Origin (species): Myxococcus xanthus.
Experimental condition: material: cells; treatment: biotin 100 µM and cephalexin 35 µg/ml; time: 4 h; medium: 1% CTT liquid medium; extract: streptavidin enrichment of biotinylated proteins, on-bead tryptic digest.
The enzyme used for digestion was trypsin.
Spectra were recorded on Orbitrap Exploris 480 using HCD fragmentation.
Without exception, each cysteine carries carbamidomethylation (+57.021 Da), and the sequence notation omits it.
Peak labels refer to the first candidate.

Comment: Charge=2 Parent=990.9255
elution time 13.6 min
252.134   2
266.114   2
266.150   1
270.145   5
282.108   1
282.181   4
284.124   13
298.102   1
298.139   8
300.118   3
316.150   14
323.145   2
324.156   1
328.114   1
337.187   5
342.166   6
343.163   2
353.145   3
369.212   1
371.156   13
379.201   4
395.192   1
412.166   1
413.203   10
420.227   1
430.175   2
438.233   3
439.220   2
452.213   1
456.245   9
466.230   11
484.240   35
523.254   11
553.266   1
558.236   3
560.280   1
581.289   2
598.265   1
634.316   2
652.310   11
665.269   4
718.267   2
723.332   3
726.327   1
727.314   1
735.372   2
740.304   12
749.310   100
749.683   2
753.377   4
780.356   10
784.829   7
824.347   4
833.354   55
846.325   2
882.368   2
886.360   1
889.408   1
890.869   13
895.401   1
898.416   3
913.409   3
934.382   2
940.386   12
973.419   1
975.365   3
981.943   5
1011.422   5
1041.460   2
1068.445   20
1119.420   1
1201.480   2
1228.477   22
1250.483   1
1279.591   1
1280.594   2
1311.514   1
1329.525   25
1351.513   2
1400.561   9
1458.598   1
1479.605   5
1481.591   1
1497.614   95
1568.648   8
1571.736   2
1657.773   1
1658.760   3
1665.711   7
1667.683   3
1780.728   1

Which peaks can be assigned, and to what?
379.201 -> y_3; 466.230 -> y_4; 523.254 -> y_5; 723.332 -> y_7; 780.356 -> y_8; 940.386 -> y_9; 1011.422 -> y_10; 1068.445 -> y_11; 1228.477 -> y_12; 1329.525 -> y_13; 665.269 -> y_13++; 1400.561 -> y_14; 1497.614 -> y_15; 749.310 -> y_15++; 1568.648 -> y_16; 784.829 -> y_16++; 1665.711 -> y_17; 833.354 -> y_17++; 1780.728 -> y_18; 890.869 -> y_18++; 934.382 -> y_19++; 316.150 -> b_3; 413.203 -> b_4; 484.240 -> b_5; 581.289 -> b_6; 753.377 -> b_8; 913.409 -> b_9; 1041.460 -> b_11; 1458.598 -> b_15; 1311.514 -> y_13-H2O; 1479.605 -> y_15-H2O; 740.304 -> y_15-H2O++; 824.347 -> y_17-H2O++; 298.139 -> b_3-H2O; 395.192 -> b_4-H2O; 634.316 -> b_7-H2O; 735.372 -> b_8-H2O; 895.401 -> b_9-H2O; 456.245 -> a_5; 252.134 -> int PAT-H2O; 266.150 -> int PAP; 270.145 -> int PAT; 282.108 -> int SDP-H2O; 284.124 -> int DPA; 300.118 -> int SDP; 337.187 -> int PAPA; 371.156 -> int SDPA; 430.175 -> int PATC; 438.233 -> int PAPAT; 558.236 -> int PATCGA; 598.265 -> int PAPATC

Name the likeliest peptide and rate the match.
#1 ISDPAPATCGACGAEGSMTK [secure, 99%]

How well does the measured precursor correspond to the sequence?
-1.1 ppm, based on a calculated m/z of 990.9266.

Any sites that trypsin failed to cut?
No, none.

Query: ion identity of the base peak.
m/z 749.310 = y_15++; the last 15 residues (PATCGACGAEGSMTK), charge 2+.